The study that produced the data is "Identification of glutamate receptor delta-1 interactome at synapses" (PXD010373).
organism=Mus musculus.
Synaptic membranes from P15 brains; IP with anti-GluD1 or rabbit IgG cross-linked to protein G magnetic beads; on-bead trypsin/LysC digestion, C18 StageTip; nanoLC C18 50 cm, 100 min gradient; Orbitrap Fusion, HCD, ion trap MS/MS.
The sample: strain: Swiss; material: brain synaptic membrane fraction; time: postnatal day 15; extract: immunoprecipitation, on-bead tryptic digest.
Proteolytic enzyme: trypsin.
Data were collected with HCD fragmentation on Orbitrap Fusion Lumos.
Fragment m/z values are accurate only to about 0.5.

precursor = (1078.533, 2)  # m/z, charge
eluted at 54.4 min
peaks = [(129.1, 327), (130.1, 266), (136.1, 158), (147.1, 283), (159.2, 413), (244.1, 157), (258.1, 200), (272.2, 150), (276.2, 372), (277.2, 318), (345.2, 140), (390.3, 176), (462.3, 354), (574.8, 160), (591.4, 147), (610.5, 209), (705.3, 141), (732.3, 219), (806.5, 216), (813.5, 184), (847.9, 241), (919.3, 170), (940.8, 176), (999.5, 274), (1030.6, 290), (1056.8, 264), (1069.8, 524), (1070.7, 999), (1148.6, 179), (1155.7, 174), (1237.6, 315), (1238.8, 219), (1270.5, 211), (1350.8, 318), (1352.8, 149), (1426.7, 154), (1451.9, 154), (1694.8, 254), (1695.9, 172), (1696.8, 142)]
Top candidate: RTFLETSTETALTNEWEK, 99%
Elemental formula: C94H146N24O34; Organism: Mus musculus; Measured neutral mass: 2155.051 Da
Fragment assignments:
- a1, 129.1
- y1, 147.1
- imm(W), 159.2
- b2 or y2-H2O, 258.1
- y2, 276.2
- y3, 462.3
- y4, 591.4
- y5, 705.3
- y6, 806.5
- b15^2, 847.9
- y7 or b8-NH3, 919.3
- prec-H2O^2, 1069.8
- b10-H2O, 1148.6
- b11, 1237.6
- b11 M+1, 1238.8
- b12, 1350.8
- b13, 1451.9
- b15, 1694.8
- b15 M+1, 1695.9